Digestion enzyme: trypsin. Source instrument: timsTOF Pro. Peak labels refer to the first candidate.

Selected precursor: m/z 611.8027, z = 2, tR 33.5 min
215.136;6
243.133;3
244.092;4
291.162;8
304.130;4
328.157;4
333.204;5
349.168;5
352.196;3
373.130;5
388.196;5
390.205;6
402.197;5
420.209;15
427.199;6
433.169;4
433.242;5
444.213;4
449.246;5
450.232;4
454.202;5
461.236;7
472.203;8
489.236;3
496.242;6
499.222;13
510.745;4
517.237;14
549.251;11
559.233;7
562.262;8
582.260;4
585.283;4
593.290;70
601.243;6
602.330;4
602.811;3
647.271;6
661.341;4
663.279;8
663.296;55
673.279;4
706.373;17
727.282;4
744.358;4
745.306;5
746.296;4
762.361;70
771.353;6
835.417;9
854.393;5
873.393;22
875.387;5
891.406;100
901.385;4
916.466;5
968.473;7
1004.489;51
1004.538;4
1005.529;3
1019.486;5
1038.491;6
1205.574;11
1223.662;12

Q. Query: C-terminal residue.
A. That is lysine (K).

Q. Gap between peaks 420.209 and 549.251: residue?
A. Here the gap is 129.042, a match for glutamate (E) with its residue mass of 129.043.

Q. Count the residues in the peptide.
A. Length: 11 residues.

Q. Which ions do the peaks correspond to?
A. 420.21: y4; 549.25: y5 +E; 663.30: y6 +N; 762.36: y7 +V; 891.41: y8 +E; 1004.49: y9 +I; 461.24: b4; 402.20: y4-18; 744.36: y7-18; 873.39: y8-18; 433.24: a4; 243.13: int. IE; 244.09: int. NE; 390.21: int. FIE; 472.20: int. EVNE

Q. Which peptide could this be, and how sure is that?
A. AFIEVNEEGSK [99%]

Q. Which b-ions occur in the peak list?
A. b4.

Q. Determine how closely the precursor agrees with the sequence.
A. A theoretical m/z of 611.8011 puts the error at +2.5 ppm.